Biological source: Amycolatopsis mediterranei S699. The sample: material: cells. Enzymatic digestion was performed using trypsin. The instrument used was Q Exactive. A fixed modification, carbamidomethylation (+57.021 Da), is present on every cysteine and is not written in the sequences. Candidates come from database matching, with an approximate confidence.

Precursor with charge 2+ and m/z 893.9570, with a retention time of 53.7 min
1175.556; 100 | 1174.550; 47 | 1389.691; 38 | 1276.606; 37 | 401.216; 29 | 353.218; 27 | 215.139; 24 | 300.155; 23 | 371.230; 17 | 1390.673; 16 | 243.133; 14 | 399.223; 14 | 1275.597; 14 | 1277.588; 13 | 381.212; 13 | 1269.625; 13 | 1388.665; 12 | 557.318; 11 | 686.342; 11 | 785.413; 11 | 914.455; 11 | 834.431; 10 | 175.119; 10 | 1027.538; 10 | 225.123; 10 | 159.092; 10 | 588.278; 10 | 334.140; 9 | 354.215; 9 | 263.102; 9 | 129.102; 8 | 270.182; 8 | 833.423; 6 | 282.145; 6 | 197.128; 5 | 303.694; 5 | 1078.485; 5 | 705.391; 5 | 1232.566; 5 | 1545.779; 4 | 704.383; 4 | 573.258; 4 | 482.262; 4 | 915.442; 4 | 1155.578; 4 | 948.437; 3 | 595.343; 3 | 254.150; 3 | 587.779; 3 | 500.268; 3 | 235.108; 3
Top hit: EIGVLTPEDEFPVWR (99%)
Modified residues: none
Molecular formula: C83H123N19O25
Calculated monoisotopic mass: 1785.8938 Da
Matched intensity: 35%
Protein: Metallophosphoesterase (RAM_25060, A0A9R0NZI9)
Location: 94-108
Organism: Amycolatopsis mediterranei
Neutral mass: 1785.899 Da
Order not shown by the fragments: E1-I2, P7-D9, P12-W14
Peak annotations: 159.092 = W immonium, 175.119 = y1, 215.139 = a2, 225.123 = b2-H2O, 243.133 = b2, 270.182 = int. IGV, 282.145 = b3-H2O, 300.155 = b3, 371.230 = a4, 381.212 = b4-H2O, 399.223 = b4, 557.318 = y4, 587.779 = y9²⁺, 595.343 = b6-H2O, 704.383 = y5, 833.423 = y6, 1174.550 = y9, 1275.597 = y10
Probable second peptide in the scan: DFAWNQLEVIGDPER/2 at m/z 894.93, with 263.102 = b2, 334.140 = b3, 401.216 = y3, 573.258 = y5, 686.342 = y6, 785.413 = y7, 914.455 = y8, 1027.538 = y9